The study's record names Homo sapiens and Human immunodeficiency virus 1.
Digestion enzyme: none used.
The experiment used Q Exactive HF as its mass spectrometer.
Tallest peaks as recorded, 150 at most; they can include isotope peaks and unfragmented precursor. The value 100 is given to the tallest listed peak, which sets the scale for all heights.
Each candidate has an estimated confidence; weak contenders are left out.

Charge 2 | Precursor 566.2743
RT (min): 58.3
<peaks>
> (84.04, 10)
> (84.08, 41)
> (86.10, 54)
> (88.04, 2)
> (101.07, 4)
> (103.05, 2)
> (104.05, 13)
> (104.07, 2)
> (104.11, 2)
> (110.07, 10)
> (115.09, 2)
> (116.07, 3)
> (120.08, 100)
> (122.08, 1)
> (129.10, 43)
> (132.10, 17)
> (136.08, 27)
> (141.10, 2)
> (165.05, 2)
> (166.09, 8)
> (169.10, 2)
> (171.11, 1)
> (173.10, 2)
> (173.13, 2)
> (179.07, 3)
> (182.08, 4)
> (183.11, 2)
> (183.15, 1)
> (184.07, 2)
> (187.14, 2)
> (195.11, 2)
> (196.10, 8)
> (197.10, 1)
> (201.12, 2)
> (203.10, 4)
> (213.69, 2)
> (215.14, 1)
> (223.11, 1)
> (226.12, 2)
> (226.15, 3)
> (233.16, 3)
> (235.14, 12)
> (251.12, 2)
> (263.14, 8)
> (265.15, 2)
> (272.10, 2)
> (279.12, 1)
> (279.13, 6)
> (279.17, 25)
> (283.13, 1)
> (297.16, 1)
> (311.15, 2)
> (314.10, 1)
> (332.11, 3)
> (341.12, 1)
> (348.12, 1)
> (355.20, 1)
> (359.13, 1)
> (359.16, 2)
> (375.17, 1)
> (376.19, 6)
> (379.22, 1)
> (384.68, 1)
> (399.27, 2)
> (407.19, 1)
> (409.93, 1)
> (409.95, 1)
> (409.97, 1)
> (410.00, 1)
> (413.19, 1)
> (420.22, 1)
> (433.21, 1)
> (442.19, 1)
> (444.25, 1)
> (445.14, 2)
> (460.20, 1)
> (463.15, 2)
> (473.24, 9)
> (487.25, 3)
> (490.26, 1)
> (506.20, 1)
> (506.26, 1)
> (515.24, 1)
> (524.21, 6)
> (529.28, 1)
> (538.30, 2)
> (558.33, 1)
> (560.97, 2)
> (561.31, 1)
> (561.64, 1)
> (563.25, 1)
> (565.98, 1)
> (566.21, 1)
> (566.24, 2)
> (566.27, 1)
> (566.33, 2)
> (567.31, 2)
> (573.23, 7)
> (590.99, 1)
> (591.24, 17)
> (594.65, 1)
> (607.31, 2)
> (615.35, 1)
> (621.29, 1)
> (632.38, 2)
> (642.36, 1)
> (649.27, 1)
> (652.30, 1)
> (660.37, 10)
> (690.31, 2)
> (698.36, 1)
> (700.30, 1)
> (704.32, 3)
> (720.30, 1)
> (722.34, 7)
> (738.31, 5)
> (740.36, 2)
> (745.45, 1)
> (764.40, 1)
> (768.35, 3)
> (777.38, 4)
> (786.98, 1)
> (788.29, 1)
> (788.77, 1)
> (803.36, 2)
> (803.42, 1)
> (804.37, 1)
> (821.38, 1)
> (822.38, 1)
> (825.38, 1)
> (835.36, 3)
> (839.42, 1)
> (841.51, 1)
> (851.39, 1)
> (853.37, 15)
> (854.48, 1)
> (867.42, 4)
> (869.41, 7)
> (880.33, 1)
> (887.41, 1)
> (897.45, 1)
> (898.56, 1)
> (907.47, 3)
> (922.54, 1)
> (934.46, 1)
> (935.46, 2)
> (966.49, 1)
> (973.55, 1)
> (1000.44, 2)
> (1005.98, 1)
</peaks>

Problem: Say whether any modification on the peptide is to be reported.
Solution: None to report.

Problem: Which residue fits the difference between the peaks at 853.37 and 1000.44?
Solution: The residue mass of phenylalanine (F) is 147.07, which matches the gap of 147.07.

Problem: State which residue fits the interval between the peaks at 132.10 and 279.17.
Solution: They sit 147.07 apart, and that matches phenylalanine (F) (residue mass 147.07).

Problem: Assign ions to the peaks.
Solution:
- 132.10: y1+
- 279.17: y2+
- 869.41: y7+
- 263.14: b2+
- 506.26: b4+
- 621.29: b5+
- 311.15: b5++
- 722.34: b6+
- 853.37: b7+
- 1000.44: b8+
- 851.39: y7-H2O+
- 704.32: b6-H2O+
- 835.36: b7-H2O+
- 235.14: a2+
- 825.38: a7+
- 566.27: parent++
- 251.12: internal MF-CO
- 279.12: internal MF
- 314.10: internal DDT-H2O
- 332.11: internal DDT
- 348.12: internal DTM
- 359.16: internal KDD
- 460.20: internal KDDT
- 463.15: internal DDTM
- 84.08: imm. K-NH3
- 86.10: imm. L/I
- 88.04: imm. D
- 104.05: imm. M
- 120.08: imm. F
- 136.08: imm. Y

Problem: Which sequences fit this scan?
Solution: YVKDDTMFL
Reliability: confident

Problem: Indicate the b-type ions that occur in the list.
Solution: b2, b4, b5, b6, b7 and b8.